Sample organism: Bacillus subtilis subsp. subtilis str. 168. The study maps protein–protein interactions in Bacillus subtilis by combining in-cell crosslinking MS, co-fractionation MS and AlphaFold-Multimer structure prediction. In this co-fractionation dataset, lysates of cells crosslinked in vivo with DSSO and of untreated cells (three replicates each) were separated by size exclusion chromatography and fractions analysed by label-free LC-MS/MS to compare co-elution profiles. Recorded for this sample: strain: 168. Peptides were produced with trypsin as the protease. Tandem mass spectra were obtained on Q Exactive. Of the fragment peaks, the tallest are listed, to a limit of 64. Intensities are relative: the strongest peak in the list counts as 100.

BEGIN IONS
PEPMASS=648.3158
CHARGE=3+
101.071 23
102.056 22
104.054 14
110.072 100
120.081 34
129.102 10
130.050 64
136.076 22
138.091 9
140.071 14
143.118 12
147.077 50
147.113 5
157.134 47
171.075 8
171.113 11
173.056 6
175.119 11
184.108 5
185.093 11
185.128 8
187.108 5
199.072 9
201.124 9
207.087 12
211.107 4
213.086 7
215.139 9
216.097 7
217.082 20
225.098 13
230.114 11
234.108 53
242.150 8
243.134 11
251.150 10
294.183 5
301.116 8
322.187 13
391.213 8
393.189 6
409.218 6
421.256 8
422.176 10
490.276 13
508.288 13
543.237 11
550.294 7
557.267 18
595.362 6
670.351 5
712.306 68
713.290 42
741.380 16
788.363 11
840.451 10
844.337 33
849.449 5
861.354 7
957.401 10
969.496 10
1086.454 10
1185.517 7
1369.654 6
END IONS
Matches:
1. QTTFHDMIEVALHSVSQ | 0.99
Precursor mass error: +0.1 ppm
Backbone bonds with an ion: 9 of 16
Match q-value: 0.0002
Source protein: Purine nucleoside phosphorylase DeoD-type (deoD, O34925)
Organism: Bacillus subtilis
Matched peaks: 147.08 [y1], 234.11 [y2], 557.27 [y5], 670.35 [y6], 741.38 [y7], 840.45 [y8], 969.50 [y9], 230.11 [b2], 861.35 [b7], 130.05 [y1-NH3], 216.10 [y2-H2O], 217.08 [y2-NH3], 213.09 [b2-NH3], 712.31 [b6-H2O], 713.29 [b6-NH3], 844.34 [b7-NH3], 422.18 [b7-H2O++], 957.40 [b8-NH3], 1086.45 [b9-NH3], 543.24 [b9-H2O++], 1185.52 [b10-NH3], 1369.65 [b12-NH3], 101.07 [a1], 143.12 [int. VA-CO], 157.13 [int. AL-CO], 171.11 [int. VA], 185.13 [int. AL], 187.11 [int. SV], 207.09 [int. HS-H2O], 215.14 [int. IE-CO], 225.10 [int. HS], 243.13 [int. IE], 251.15 [int. LH], 322.19 [int. ALH], 409.22 [int. ALHS], 421.26 [int. VALH], 102.06 [immonium E], 104.05 [immonium M], 110.07 [immonium H], 120.08 [immonium F]